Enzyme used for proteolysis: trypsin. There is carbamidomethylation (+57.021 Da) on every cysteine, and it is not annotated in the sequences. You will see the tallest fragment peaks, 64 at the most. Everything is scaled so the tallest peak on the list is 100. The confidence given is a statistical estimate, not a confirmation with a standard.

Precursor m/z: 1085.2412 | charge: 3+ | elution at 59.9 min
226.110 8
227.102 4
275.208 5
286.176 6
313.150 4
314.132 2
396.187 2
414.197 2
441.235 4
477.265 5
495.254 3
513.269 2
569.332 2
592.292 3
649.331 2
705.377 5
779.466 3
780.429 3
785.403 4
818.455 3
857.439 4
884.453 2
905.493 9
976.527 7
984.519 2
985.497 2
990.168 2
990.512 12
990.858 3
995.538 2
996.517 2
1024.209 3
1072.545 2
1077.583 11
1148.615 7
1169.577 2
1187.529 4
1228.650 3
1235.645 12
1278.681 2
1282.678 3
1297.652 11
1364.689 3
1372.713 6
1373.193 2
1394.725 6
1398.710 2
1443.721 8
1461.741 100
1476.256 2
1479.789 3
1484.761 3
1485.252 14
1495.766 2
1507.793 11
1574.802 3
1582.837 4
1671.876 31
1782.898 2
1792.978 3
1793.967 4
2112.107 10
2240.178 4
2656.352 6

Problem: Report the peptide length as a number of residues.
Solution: Length: 31 residues.

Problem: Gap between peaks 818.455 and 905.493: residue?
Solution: Observed difference: 87.038. Matching residue: serine (S). Residue mass: 87.032.

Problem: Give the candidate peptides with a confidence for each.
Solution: ALTPQSTVSEKPTLEPLPESATASILDSDKK
Est. probability: 0.99

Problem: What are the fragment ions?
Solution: 275.208 = y_2 +KK, 477.265 = y_4 +SD, 592.292 = y_5 +D, 705.377 = y_6 +L, 818.455 = y_7 +I, 905.493 = y_8 +S, 976.527 = y_9 +A, 1077.583 = y_10 +T, 1148.615 = y_11 +A, 1235.645 = y_12 +S, 1364.689 = y_13 +E, 1461.741 = y_14 +P, 1671.876 = y_16 +PL, 2112.107 = y_20, 2240.178 = y_21 +K, 1228.650 = y_23(2+) +SE, 1484.761 = y_28(2+), 286.176 = b_3 +ALT, 1582.837 = b_15, 1792.978 = b_17 +PL, 1443.721 = y_14-18, 1782.898 = y_17-18, 1476.256 = y_28-17(2+), 780.429 = b_8-18, 227.102 = internal EP, 313.150 = internal PQS, 314.132 = internal PES, 414.197 = internal TPQS, 441.235 = internal PTLE, 513.269 = internal PQSTV, 1793.967 = b_17 isotope

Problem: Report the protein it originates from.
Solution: UDP-N-acetylglucosamine diphosphorylase (SMACR_12608, A0A8S9A7S6), residues 62 to 92.

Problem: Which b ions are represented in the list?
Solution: b3, b15 and b17.

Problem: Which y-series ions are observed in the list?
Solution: y2, y4, y5, y6, y7, y8, y9, y10, y11, y12, y13, y14, y16, y20, y21, y23 and y28.